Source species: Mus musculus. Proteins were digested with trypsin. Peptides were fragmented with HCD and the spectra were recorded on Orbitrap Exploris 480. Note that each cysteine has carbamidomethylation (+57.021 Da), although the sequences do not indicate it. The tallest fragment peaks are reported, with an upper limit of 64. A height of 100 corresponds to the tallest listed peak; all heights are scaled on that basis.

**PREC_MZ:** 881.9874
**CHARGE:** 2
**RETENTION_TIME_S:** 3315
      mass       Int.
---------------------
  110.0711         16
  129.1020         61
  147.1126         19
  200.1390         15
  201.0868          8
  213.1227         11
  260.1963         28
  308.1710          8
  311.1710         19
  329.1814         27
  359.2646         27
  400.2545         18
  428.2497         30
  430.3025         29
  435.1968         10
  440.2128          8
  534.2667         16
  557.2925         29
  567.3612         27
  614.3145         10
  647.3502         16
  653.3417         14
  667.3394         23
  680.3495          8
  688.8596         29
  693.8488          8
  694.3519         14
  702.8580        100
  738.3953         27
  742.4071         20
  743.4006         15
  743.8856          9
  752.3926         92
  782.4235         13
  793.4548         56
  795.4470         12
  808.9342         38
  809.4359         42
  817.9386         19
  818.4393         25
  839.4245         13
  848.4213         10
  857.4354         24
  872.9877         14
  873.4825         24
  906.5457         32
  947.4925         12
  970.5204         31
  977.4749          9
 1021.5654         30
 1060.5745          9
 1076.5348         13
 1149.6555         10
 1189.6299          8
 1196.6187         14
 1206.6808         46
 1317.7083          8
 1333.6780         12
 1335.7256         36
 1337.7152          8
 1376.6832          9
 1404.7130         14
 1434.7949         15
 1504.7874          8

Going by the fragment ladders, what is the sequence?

The precursor ion (m/z 881.9874, charge 2+) has a neutral mass of 1761.960 Da.

y ladder, read from the C-terminal end, beginning with water plus a proton (19.018):
y1 147.1126: +128.0948 = K
y2 260.1963: +113.0837 = L/I
y3 359.2646: +99.0683 = V
y4 430.3025: +71.0379 = A
y5 567.3612: +137.0587 = H
y7 793.4548: +226.0936 = possibly E + P (order not shown)
y8 906.5457: +113.0909 = L/I
y9 1021.5654: +115.0197 = D
y10 1149.6555: +128.0901 = K
y11 1206.6808: +57.0253 = G
y12 1335.7256: +129.0448 = E
y13 1434.7949: +99.0693 = V
Going from the last y ion to the whole peptide (MH+): 328.17 = an unassigned stretch

b series from the N-terminal end, starting value H+ (1.007):
b2 200.1390: +199.1317 = possibly A + K (order not shown)
b3 329.1814: +129.0424 = E
b4 428.2497: +99.0683 = V
b5 557.2925: +129.0428 = E
b6 614.3145: +57.0220 = G
b7 742.4071: +128.0926 = K
b8 857.4354: +115.0283 = D
b9 970.5204: +113.0850 = L/I
b11 1196.6187: +226.0983 = possibly E + P (order not shown)
b12 1333.6780: +137.0593 = H
b13 1404.7130: +71.0350 = A
Remainder from the last b ion to MH+ minus water: 340.24 = an unassigned stretch

These steps get as far as [199.1317]EVEGKDL[226.0983]HAVLK, leaving the gaps open. Each L may be isoleucine.

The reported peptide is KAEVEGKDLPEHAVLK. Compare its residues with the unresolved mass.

KA accounts for the 199.1317 gap (calc. 199.132).
PE accounts for the 226.0983 gap (calc. 226.095).
The peptide's calculated mass is 1761.962 Da.

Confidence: 0.99
Annotation:
702.8580 b(13)++
752.3926 b(14)++
129.1020 y(1)-H2O
793.4548 y(7)
1206.6808 y(11)
809.4359 b(15)++ iso1
808.9342 b(15)++
1335.7256 y(12)
906.5457 y(8)
970.5204 b(9)
428.2497 b(4)
1021.5654 y(9)
557.2925 b(5)
430.3025 y(4)
260.1963 y(2)
359.2646 y(3)
329.1814 b(3)
567.3612 y(5)
818.4393 y(15)++ iso1
857.4354 b(8)
873.4825 prec-H2O++ iso1
667.3394 b(12)++
742.4071 b(7)
817.9386 y(15)++
147.1126 y(1)
311.1710 b(3)-H2O
400.2545 a(4)
534.2667 int. PEHAV
647.3502 int. PEHAVL
110.0711 Imm-H
200.1390 b(2)
1434.7949 y(13)
872.9877 prec-H2O++
1196.6187 b(11)
1404.7130 b(13)
694.3519 b(13)-NH3++
839.4245 b(8)-H2O
782.4235 y(14)++
1333.6780 b(12)
1149.6555 y(10)
614.3145 b(6)
435.1968 int. PEHA
743.8856 b(14)-NH3++
201.0868 int. AE
1317.7083 y(12)-H2O
693.8488 b(13)-H2O++
308.1710 int. HAV